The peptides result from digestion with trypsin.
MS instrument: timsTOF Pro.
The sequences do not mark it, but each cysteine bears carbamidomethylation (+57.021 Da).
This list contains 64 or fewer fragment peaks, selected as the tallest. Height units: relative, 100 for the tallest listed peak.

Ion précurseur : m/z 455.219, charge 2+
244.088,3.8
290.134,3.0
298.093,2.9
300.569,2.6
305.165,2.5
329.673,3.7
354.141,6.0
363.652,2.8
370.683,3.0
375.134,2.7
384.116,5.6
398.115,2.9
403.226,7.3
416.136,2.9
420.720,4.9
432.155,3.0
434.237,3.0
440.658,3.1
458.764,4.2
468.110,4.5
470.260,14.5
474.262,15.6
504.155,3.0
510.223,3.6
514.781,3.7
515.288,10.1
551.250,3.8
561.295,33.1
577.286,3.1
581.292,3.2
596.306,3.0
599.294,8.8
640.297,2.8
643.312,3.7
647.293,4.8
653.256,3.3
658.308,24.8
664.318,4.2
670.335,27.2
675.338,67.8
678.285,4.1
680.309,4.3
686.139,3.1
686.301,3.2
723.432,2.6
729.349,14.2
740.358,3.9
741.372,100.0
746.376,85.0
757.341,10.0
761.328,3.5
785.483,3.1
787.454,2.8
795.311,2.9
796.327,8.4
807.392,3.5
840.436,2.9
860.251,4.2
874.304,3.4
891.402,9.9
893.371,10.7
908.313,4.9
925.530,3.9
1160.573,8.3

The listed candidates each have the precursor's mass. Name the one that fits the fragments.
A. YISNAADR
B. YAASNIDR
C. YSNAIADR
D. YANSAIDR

D (YANSAIDR).

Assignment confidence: high
Interpreted peaks:
y3: 403.23
y4: 474.26
y5: 561.30
y6-NH3: 658.31
y6: 675.34
y7-NH3: 729.35
y7: 746.38